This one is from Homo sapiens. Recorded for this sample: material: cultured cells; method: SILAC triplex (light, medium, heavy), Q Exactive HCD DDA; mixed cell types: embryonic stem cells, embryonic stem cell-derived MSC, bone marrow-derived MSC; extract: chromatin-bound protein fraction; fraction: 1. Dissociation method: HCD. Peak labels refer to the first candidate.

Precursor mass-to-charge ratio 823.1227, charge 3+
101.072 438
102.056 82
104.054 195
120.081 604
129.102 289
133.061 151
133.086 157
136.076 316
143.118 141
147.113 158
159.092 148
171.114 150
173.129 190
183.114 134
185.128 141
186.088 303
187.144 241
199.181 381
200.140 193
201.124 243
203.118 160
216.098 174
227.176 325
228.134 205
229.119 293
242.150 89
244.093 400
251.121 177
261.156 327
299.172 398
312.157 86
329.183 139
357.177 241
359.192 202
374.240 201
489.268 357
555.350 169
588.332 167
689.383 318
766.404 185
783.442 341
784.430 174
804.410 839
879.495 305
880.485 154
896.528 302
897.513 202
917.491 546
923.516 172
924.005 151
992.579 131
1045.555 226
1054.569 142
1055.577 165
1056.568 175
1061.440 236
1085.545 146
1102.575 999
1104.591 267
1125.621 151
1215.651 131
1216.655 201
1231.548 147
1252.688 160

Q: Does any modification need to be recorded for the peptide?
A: Nope.

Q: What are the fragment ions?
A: y1 +K 147.113 | y2 +N 261.156 | y3 +L 374.240 | y4 +D 489.268 | y5 +V 588.332 | y6 +T 689.383 | y7 +D 804.410 | y8 +L 917.491 | y9 +Q 1045.555 | y10 +G 1102.575 | y11 +L 1215.651 | b2 +LL 227.176 | y1-H2O 129.102 | y10-NH3 1085.545 | a2 199.181 | int QLG 299.172 | int QLD 357.177 | imm(Q) 101.072 | imm(E) 102.056

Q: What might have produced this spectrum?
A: LLSIINDLLEQLGQLDTVDLNK
Match confidence: 90%

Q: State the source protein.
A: Laminin subunit gamma-1 (LAMC1, P11047), residues 1513 to 1534.